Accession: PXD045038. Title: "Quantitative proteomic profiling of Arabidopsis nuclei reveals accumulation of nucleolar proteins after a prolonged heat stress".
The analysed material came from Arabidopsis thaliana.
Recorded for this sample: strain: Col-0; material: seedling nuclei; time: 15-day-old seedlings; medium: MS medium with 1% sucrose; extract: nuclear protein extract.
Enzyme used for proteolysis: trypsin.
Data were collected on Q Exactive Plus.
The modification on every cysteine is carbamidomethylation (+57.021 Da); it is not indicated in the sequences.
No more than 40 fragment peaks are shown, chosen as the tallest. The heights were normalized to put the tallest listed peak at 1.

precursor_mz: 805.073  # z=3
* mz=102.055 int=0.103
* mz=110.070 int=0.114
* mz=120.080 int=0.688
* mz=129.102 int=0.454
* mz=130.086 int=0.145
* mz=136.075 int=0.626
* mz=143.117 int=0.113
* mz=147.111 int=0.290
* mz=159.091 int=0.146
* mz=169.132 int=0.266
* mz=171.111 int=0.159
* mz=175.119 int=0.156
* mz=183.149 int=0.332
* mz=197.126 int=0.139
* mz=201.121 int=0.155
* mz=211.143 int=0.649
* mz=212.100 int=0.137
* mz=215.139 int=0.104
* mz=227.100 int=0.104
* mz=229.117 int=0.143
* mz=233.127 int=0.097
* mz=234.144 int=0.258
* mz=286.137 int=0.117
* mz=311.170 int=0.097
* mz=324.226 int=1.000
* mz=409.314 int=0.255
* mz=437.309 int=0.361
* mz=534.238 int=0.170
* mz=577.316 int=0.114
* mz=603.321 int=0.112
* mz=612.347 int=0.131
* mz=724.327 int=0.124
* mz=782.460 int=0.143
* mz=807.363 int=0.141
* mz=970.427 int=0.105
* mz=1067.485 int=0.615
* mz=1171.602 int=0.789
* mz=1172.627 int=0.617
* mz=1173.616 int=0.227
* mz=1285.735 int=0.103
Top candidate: IGPVM(diox)ITRWFLPYDDTLESK
Conf.: very low
Alternatives: IGPVMITRW(diox)FLPYDDTLESK [very low]
Measured neutral mass: 2412.197 Da
Labelled peaks for the first candidate:
- y1, 147.111
- y2, 234.144
- y5, 577.316
- y7, 807.363
- y8, 970.427
- y9, 1067.485
- y9++, 534.238
- b2, 171.111
- y1-H2O, 129.102
- y1-NH3, 130.086
- a2, 143.117
- imm(E), 102.055
- imm(F), 120.080
- imm(Y), 136.075
- imm(W), 159.091